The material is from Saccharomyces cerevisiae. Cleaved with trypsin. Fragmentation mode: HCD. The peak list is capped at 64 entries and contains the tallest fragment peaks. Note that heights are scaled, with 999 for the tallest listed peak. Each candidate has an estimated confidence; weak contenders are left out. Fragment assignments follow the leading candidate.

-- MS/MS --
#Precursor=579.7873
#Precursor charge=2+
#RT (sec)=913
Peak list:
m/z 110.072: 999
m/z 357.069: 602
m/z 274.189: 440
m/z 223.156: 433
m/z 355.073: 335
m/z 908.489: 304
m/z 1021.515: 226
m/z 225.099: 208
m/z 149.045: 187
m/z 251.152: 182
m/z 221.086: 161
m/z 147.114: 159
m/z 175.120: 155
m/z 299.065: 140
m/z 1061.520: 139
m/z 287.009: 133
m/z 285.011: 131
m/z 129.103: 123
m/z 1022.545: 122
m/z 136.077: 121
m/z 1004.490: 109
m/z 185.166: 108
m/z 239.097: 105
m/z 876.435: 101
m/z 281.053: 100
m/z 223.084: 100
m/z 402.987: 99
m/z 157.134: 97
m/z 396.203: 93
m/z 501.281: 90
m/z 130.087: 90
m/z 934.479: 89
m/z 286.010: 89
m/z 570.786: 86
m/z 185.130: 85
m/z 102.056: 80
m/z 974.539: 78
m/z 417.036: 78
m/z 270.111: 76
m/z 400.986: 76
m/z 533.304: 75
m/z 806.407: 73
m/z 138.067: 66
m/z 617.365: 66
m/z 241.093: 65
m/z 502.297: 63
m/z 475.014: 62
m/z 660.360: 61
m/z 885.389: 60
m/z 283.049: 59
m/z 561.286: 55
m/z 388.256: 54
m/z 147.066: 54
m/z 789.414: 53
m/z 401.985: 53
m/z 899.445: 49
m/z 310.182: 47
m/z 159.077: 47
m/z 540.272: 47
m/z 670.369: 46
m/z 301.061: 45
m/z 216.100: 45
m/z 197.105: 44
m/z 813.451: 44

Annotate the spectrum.
y1 +R = 175.120; y2 +V = 274.189; y8 = 934.479; y9 +S = 1021.515; b2 +HS = 225.099; b8 = 885.389; y9-NH3 = 1004.490; a2 = 197.105; parent-H2O 2+ = 570.786; Imm-H = 110.072

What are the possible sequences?
HSQGNFVDVR (very strong, 99%)

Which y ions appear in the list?
y1, y2, y8 and y9.

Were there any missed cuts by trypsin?
There are none.

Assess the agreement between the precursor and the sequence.
Referenced to the computed m/z of 579.7862, the error is +2.0 ppm.

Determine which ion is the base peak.
At m/z 110.072: Imm-H, corresponding to the immonium ion of histidine.